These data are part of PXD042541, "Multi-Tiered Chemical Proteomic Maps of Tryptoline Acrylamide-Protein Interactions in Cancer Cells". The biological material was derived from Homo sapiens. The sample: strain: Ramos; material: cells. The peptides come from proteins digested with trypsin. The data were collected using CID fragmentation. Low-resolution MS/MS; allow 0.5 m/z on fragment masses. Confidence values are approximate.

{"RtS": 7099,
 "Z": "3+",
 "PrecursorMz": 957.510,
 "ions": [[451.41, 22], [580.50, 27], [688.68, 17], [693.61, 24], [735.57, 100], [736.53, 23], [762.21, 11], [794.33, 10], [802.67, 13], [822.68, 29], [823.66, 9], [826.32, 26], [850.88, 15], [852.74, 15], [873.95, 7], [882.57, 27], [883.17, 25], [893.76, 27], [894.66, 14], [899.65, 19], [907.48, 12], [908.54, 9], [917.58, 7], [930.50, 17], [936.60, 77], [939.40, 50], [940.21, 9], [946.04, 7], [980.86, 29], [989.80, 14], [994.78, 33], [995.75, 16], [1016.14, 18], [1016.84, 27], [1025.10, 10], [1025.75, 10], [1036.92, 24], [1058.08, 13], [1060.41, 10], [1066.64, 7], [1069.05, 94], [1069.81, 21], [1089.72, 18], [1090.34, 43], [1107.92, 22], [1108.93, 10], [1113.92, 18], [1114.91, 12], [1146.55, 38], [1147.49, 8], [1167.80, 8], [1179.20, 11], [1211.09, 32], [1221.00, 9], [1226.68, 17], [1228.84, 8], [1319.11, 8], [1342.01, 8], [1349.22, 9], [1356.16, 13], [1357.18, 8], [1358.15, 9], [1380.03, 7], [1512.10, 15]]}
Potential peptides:
  [+304.2071]-DSLDPSFTHAM[+15.9949]QLLTAEIEK[+304.2071] 99%
Modifications: a TMTpro tag on the N-terminus, oxidation on M11 and a TMTpro tag on K20
Molecular formula: C114[13C]14H206N26[15N]4O41S
Monoisotopic mass: 2869.5029 Da
Matched intensity: 60%
Bond coverage: 13 of 19
Neutral mass: 2869.508 Da
Stretches of unproven order: D1-D4, P5-F7, H9-A10
Peak labels: y1 (451.41), y2 (580.50), b10^2 (688.68), y3 (693.61), b4 (735.57), b4 isotope (736.53), b11^2 (762.21), y4 (822.68), y4 isotope (823.66), b12^2 (826.32), y12^2 (852.74), b13^2 (882.57), y5 (893.76), y5 isotope (894.66), b14^2 (939.40), b15-H2O^2 (980.86), b15^2 (989.80), y6 (994.78), y6 isotope (995.75), b16-H2O^2 (1016.14), b16^2 (1025.10), b7 (1066.64), y16^2 (1069.05), b17^2 or y7-H2O (1089.72), y7 (1107.92), y7 isotope (1108.93), b18^2 (1146.55), b8 (1167.80), b19^2 (1211.09), y8 (1221.00)